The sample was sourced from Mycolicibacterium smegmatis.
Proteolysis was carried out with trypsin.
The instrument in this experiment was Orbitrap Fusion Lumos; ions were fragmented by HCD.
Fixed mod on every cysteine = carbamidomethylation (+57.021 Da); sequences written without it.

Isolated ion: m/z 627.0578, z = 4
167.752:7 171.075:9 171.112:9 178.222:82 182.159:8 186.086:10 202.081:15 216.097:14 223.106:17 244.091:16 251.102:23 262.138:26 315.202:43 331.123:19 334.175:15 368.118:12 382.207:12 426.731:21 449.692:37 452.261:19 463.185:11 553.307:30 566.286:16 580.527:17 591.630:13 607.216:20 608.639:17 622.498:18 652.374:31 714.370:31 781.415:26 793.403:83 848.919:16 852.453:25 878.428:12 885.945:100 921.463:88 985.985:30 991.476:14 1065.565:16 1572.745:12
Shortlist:
1) GIYSNEAGQGTGPHAAAAAEVTHPAK, near certain
Chemical formula: C107H165N33O37
Monoisotopic mass: 2504.2044 Da
Error: -0.9 ppm
Share of listed intensity explained: 68%
Organism: Mycolicibacterium smegmatis
Observed mass: 2504.202 Da
Identified fragments:
171.112	b2
186.086	GQ internal
202.081	SN internal
216.097	GTG internal
223.106	YS-CO internal
244.091	NE internal
251.102	YS internal
315.202	y3
331.123	SNE internal
334.175	b3
382.207	y7-H2O++
426.731	y8++
452.261	y4
553.307	y5
652.374	y6
714.370	y15++
781.415	y7
793.403	y17++
848.919	y18-NH3++
852.453	y8
885.945	y19++
921.463	y20++
985.985	y21++
1065.565	y11